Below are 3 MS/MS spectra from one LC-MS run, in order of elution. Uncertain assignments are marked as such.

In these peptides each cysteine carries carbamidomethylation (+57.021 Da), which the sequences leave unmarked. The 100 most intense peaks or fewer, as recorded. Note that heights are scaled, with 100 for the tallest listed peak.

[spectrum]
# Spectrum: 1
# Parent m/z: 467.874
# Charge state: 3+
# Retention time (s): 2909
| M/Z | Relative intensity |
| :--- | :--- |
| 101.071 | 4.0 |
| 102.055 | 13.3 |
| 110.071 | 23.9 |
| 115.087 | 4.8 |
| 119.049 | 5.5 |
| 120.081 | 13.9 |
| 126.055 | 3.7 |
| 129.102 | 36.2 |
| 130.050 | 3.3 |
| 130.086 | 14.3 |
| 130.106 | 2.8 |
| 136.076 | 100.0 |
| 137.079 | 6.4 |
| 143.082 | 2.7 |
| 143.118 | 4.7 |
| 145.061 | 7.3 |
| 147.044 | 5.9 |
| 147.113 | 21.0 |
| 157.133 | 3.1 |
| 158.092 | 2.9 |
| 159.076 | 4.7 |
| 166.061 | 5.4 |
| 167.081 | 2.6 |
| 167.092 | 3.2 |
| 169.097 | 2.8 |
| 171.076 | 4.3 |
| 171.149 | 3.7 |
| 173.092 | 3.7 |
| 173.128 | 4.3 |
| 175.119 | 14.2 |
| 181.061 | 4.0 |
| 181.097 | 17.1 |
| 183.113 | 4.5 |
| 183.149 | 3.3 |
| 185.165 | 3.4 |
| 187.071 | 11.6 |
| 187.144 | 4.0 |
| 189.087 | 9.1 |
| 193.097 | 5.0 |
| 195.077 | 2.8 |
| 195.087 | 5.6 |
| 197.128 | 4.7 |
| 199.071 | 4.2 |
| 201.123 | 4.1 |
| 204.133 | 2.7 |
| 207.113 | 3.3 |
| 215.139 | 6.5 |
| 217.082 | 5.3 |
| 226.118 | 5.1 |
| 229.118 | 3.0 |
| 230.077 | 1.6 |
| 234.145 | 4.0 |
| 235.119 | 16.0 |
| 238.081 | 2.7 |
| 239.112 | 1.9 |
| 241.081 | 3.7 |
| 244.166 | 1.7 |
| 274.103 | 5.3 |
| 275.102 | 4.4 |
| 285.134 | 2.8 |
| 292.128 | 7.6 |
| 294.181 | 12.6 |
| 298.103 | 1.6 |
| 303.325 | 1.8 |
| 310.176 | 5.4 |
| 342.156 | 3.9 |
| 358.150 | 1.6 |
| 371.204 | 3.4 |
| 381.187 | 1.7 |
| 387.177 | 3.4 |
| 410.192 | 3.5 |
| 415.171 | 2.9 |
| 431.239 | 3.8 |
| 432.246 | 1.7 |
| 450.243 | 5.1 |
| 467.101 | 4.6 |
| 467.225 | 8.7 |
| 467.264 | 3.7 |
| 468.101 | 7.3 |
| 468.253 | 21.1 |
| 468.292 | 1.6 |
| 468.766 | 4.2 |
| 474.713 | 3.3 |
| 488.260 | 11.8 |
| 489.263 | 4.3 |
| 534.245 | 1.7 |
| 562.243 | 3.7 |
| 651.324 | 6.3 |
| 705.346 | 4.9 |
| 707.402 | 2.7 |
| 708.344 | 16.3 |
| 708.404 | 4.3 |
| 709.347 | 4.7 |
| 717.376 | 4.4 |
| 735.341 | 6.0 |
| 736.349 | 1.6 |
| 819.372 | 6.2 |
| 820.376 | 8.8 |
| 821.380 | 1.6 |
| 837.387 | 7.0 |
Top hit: YNTGEEGYGHFK 0.98
Annotation:
y1 147.113
y2 294.181
y3 431.239
y4 488.260
y5 651.324
y6 708.344
y7 837.387
y1-H2O 129.102
y1-NH3 130.086
y7-H2O 819.372
y7-H2O++ 410.192
y8-H2O++ 474.713
int(GHF) 342.156
int(YGH) 358.150
int(GYGH) 415.171
immonium E 102.055
immonium H 110.071
immonium F 120.081
immonium Y 136.076
y1-H2O isotope 130.106
immonium Y isotope 137.079
y3 isotope 432.246
y4 isotope 489.263
y6 isotope 709.347

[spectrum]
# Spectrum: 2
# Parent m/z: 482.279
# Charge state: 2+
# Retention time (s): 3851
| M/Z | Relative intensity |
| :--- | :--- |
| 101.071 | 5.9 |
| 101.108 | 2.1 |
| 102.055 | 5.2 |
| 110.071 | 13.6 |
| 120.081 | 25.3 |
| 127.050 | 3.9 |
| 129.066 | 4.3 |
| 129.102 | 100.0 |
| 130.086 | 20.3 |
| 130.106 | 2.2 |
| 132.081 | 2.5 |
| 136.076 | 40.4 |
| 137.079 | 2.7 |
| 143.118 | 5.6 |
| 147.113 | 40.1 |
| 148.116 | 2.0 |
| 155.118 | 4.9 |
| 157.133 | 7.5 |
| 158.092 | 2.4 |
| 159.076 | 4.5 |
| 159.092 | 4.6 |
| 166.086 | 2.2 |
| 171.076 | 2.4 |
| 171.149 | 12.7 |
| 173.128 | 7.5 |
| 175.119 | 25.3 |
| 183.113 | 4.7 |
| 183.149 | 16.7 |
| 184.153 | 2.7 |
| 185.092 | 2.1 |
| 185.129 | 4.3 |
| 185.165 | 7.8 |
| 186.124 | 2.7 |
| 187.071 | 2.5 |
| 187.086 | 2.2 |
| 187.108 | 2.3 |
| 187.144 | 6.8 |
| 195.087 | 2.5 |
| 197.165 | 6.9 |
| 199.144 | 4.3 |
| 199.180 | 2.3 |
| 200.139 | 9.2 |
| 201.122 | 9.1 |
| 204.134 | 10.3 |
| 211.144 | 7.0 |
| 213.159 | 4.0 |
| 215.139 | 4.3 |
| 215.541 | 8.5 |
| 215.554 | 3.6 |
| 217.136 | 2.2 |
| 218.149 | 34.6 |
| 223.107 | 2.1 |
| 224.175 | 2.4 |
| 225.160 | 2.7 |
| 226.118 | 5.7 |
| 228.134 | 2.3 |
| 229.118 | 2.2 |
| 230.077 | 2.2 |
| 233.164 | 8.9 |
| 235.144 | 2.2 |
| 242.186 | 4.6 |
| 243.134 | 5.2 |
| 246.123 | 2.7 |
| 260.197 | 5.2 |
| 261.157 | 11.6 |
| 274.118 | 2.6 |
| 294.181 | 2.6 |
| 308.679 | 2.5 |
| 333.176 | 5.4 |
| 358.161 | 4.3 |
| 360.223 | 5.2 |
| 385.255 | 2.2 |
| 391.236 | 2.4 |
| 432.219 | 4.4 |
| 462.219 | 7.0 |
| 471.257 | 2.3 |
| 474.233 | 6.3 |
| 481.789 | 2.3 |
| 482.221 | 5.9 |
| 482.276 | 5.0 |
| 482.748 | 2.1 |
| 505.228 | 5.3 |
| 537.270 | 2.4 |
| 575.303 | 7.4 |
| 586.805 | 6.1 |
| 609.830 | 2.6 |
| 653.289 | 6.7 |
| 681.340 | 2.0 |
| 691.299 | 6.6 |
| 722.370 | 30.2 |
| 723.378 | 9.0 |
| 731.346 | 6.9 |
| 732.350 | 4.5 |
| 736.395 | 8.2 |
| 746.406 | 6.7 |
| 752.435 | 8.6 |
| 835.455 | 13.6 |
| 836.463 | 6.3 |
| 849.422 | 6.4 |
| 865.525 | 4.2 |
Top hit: KLFLEDAK 0.99
Annotation:
y1 147.113
y2 218.149
y3 333.176
y4 462.219
y5 575.303
y6 722.370
y7 835.455
b2 242.186
b6 746.406
y1-H2O 129.102
y1-NH3 130.086
y2-H2O 200.139
y2-NH3 201.122
b2-H2O 224.175
b2-NH3 225.160
a1 101.108
parent++ 482.276
int(LED) 358.161
int(FLED) 505.228
immonium E 102.055
immonium F 120.081
y1-H2O isotope 130.106
y1 isotope 148.116
y6 isotope 723.378
y7 isotope 836.463

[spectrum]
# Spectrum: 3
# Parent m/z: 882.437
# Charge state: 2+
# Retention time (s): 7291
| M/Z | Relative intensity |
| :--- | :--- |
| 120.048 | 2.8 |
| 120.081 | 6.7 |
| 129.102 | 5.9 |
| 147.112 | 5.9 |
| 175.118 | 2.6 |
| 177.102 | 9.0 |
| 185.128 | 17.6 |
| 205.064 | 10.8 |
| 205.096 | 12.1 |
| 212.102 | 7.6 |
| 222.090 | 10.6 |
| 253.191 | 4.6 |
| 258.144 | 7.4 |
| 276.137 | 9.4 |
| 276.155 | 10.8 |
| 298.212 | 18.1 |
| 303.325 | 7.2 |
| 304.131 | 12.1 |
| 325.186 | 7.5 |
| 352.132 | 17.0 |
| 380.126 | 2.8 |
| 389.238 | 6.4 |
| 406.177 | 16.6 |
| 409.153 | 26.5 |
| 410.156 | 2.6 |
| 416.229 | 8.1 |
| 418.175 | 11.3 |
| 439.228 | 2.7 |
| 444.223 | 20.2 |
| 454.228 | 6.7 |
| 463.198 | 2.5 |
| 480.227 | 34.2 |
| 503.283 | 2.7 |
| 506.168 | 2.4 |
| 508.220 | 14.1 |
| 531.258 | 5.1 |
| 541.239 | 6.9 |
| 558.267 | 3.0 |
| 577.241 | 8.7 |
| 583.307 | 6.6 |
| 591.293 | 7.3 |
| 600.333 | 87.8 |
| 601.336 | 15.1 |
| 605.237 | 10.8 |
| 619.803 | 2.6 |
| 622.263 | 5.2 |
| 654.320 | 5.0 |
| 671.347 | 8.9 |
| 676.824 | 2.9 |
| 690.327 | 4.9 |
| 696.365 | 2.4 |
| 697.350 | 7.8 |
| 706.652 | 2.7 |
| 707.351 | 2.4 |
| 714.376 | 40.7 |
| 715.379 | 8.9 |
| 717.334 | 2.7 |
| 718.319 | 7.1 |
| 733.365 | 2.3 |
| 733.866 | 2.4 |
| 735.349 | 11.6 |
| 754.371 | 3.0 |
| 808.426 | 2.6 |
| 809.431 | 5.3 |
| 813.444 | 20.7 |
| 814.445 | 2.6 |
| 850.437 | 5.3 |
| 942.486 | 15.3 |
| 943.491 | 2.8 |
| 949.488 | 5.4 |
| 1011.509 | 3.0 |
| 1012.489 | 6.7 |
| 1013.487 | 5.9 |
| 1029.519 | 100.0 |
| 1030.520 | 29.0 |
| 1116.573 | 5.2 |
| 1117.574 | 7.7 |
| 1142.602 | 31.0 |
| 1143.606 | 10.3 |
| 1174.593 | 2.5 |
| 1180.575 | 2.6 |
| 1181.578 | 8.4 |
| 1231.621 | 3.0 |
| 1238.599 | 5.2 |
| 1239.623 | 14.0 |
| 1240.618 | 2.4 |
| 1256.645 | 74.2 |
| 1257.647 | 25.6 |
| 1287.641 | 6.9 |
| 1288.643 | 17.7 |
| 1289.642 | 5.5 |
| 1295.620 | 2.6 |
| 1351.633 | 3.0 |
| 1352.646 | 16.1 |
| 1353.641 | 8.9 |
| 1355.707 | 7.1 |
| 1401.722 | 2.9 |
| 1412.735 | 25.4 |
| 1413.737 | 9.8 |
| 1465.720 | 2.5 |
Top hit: not identified

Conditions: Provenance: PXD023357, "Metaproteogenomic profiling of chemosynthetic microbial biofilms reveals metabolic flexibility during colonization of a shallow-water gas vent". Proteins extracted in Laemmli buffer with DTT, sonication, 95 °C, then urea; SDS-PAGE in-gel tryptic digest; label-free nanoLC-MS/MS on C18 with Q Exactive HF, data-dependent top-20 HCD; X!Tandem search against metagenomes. Peptides were generated by digestion with trypsin.